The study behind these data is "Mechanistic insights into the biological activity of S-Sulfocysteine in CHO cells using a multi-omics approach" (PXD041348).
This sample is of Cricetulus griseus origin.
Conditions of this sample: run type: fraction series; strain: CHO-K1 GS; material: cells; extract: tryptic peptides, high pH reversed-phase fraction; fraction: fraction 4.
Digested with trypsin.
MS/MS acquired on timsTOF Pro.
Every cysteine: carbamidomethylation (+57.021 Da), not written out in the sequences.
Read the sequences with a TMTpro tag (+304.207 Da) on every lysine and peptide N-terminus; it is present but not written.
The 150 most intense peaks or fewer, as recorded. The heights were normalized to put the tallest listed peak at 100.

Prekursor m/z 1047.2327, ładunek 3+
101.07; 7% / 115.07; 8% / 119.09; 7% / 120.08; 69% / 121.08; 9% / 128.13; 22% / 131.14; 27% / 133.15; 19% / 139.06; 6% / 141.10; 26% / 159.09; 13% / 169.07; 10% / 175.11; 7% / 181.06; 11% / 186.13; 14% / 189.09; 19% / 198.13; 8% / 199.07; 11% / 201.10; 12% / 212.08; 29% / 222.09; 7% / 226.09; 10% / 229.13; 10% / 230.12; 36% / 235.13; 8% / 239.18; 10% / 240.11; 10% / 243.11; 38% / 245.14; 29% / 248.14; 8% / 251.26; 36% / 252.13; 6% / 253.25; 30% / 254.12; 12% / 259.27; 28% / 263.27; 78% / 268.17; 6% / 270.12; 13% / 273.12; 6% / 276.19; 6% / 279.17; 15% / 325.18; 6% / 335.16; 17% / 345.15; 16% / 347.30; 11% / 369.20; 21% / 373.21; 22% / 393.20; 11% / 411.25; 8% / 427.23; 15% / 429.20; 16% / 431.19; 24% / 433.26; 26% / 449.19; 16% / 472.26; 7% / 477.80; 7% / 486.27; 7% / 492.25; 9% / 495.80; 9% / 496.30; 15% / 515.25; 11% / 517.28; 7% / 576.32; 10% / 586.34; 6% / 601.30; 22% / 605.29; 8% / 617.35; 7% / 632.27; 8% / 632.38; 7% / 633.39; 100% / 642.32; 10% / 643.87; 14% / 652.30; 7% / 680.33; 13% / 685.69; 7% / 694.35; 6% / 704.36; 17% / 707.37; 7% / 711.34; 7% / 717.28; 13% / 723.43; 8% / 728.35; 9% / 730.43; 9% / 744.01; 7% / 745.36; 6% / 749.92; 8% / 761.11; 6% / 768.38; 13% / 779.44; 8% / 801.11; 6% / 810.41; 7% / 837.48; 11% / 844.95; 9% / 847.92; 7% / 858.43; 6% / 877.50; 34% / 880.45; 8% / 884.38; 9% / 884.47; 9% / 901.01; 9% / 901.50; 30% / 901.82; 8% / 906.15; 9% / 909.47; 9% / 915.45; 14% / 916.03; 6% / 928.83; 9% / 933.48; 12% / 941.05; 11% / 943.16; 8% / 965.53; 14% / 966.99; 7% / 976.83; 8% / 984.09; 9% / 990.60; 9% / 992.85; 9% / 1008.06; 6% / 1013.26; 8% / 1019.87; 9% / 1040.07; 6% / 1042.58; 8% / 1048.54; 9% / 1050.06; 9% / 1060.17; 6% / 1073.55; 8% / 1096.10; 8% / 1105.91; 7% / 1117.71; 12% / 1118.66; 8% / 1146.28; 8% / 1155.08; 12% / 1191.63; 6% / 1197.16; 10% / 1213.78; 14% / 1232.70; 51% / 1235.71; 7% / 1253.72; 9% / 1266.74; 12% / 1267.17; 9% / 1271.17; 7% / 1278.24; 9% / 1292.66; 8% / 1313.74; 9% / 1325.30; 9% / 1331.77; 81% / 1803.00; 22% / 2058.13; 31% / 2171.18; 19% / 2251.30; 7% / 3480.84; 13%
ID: TNIPFLQNVLNNQQFLAGTVDTQFI
Confidence: fairly high
Modifications: only the fixed ones
Chemical formula: C137[13C]7H224N34[15N]2O42
Precursor mass error: +2.8 ppm
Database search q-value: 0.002
Source protein: Pyruvate carboxylase (Pc, A0A8C2LM04)
Protein's organism: Cricetulus griseus
Observed mass: 3138.676 Da
Identified fragments: y2 279.17, y8 880.45, b3 633.39, b4 730.43, b5 877.50, b6 990.60, b7 1118.66, b8 1232.70, b9 1331.77, y5-H2O 605.29, y6-H2O 704.36, y9-H2O 933.48, b9-H2O 1313.74, b15-H2O 2058.13, b16-H2O 2171.18, int NIPF 472.26, int PFLQ 486.27, immonium Q 101.07, immonium F 120.08, reporter ion 128.13, reporter ion 131.14, reporter ion 133.15, immonium F isotope 121.08